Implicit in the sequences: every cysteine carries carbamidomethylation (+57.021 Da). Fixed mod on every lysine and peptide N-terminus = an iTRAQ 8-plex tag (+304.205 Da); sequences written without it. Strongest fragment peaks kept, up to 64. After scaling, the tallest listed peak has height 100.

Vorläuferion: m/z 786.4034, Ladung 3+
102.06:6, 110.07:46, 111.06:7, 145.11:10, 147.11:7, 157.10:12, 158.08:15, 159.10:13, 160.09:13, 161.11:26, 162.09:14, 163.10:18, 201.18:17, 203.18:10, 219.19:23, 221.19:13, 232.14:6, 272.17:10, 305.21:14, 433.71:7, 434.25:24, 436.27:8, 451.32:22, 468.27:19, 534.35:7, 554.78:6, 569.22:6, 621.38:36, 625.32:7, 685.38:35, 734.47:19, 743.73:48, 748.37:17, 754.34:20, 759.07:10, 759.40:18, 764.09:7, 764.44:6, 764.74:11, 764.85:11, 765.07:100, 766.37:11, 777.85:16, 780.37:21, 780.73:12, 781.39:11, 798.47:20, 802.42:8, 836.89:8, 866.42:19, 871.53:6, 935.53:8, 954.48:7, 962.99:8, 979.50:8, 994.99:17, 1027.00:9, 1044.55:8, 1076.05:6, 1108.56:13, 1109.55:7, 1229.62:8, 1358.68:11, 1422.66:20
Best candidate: EGM(ox)VELEANEHLSM(ox)K, probability 99%
PTMs: oxidation on M3 and oxidation on M14 | Chemical formula: C85[13C]14H165N25[15N]2O34S2 | Error: +0.8 ppm | Matched intensity: 51% | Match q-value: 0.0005 | From protein: P-type ATPase A domain-containing protein (PTTT1_LOCUS46318, A0A8J9SEW3) | Position in protein: 42-56 | Neutral mass: 2356.188 Da
What each peak is:
y1 +K: 451.32
y3 +SM(ox): 685.38
y4 +L: 798.47
y5 +H: 935.53
y5^2: 468.27
y8^2 +ANE: 625.32
b1 +E: 434.25
b5: 866.42
b6 +L: 979.50
b7 +E: 1108.56
b10 +ANE: 1422.66
b11^2 +H: 780.37
y2-CH4SO: 534.35
y3-CH4SO: 621.38
y4-CH4SO: 734.47
y5-CH4SO: 871.53
y5-CH4SO^2: 436.27
b5-CH4SO: 802.42
b7-CH4SO: 1044.55
b9-CH4SO: 1229.62
b10-CH4SO: 1358.68
parent-CH4SO^3: 765.07
parent-NH3^3: 780.73
immonium E: 102.06
immonium H: 110.07
cleaved tag: 305.21

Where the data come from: This sample is of Phaeodactylum tricornutum origin. Digestion was done with trypsin. Instrument for these spectra: LTQ Orbitrap Velos.